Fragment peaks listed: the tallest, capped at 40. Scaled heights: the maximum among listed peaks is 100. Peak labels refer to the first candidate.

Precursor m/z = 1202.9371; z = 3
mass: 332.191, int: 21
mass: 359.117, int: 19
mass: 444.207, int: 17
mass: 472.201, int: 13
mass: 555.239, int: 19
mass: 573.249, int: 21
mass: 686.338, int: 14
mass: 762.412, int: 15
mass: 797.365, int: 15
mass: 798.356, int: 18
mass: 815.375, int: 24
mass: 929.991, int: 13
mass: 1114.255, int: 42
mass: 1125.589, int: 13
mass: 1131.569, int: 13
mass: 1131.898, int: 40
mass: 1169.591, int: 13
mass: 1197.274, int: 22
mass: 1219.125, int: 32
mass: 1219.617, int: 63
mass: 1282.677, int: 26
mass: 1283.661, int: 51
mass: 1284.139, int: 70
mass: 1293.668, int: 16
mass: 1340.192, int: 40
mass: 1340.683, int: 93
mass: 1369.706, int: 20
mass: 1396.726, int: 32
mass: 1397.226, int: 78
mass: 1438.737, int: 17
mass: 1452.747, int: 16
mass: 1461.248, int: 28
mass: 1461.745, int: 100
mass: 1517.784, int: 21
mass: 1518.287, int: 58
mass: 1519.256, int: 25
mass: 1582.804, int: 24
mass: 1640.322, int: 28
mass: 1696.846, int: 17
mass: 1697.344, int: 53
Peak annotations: y23++ isotope = 1340.683, y24++ isotope = 1397.226, b22-H2O++ = 1284.139, y21++ isotope = 1219.617, y26++ isotope = 1518.287, y29++ isotope = 1697.344, y22++ = 1283.661, y23++ = 1340.192, y29+++ isotope = 1131.898, y21++ = 1219.125, y24++ = 1396.726, y25++ = 1461.248, y11+ = 1282.677, b7+ = 815.375, precursor-NH3+++ = 1197.274, y3+ = 332.191, y26++ = 1517.784, b5+ = 573.249, y12+ = 1369.706, int NDE = 359.117, b5-H2O+ = 555.239, b7-NH3+ = 798.356, y29++ = 1696.846, b4+ = 444.207, y25-NH3++ = 1452.747, b7-H2O+ = 797.365, y7+ = 762.412, b6+ = 686.338, y29+++ = 1131.569, y16++ = 929.991, int LNDE = 472.201
Sequences that fit:
#1 TLNDELEIIEGMKFDRGYISPYFINTSKGQK (probable)
Elemental formula: C162H252N40O51S
Monoisotopic mass: 3605.8076 Da
Precursor mass error: -5.0 ppm
Share of listed intensity explained: 78%
Backbone bonds with an ion: 13 of 30
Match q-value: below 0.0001
Observed mass: 3605.789 Da

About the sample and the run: Species in the dataset: Homo sapiens and Mus musculus. The digesting enzyme was trypsin. The measurements were made on Q Exactive.